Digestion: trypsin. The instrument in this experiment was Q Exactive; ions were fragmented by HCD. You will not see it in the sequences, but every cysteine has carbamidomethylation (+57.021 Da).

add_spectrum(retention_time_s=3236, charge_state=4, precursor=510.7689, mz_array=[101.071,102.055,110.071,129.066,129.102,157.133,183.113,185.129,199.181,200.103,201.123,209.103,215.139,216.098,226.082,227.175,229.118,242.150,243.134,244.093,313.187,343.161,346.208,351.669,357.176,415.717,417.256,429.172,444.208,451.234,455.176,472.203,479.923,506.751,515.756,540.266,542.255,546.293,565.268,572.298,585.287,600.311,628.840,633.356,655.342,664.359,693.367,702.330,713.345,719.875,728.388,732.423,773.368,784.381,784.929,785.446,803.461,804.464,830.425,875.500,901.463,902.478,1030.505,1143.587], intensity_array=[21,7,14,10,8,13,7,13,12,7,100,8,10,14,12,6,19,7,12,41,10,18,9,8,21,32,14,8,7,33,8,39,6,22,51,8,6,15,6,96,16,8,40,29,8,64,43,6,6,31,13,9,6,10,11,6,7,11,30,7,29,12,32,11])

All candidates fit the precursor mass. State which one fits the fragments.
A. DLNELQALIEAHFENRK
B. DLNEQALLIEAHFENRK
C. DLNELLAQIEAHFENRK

A

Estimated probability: 0.99
Peak assignments:
mz,ion
101.071,immonium Q
102.055,immonium E
110.071,immonium H
129.102,y_1-18
157.133,internal-AL-28
185.129,internal-AL
199.181,internal-LI-28
200.103,internal-QA
201.123,a_2
209.103,internal-AH
215.139,internal-EL-28
216.098,internal-NE-28
226.082,internal-NE-18
227.175,internal-LI
229.118,b_2
242.150,internal-LQ
243.134,internal-EL
244.093,internal-NE
313.187,internal-LQA
343.161,b_3
357.176,internal-LNE
415.717,y_6^2
417.256,y_3
444.208,a_4
451.234,y_7^2
455.176,b_4-17
472.203,b_4
506.751,y_8-18^2
515.756,y_8^2
546.293,y_4
572.298,y_9^2
585.287,b_5
628.840,y_10^2
664.359,y_11^2
693.367,y_5
713.345,b_6
719.875,y_12-17^2
728.388,y_12^2
784.381,b_7
784.929,y_13^2
830.425,y_6
901.463,y_7
1030.505,y_8
1143.587,y_9